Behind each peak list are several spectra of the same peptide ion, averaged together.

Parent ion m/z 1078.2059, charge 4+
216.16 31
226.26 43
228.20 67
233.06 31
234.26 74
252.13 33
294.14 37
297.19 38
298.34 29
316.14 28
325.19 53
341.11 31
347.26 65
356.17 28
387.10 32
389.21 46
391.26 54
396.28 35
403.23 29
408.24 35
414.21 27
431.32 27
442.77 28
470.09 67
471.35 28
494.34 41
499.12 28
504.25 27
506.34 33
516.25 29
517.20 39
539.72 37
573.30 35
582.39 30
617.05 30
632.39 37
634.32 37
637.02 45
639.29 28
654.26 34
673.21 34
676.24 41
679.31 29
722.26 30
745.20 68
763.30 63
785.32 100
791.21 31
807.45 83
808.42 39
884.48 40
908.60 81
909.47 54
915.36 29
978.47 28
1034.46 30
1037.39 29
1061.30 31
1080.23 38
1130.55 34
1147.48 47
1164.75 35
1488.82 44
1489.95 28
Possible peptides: {"LNYQDYSYYSAPSC[+57.0215]GNC[+57.0215]DDTC[+57.0215]ASEPGAVQQTGANAFLSK": 0.90}
Modifications: carbamidomethylation on C14, carbamidomethylation on C17 and carbamidomethylation on C21
Chemical formula: C181H265N49O68S3
Intensity explained: 33%
Bond coverage: 13 of 38
Order taken from the database: L1-N2, Q4-D5, Y6-S7, Y8-E24, P25-A27, G32-A33, N34-A35, S38-K39
Explained peaks: b2 228.20; y2 234.26; y3 347.26; b3 391.26; b7++ 442.77; y4 494.34; y12++ 632.39; b5 634.32; y6 679.31; y8 807.45; y8 iso1 808.42; b7 884.48; y9 908.60; y9 iso1 909.47; y11 1164.75; y15 1488.82; y15 iso1 1489.95

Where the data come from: Biological source: Escherichia coli. The fragments were produced by HCD. Expect fragment mass errors of up to 0.5 m/z.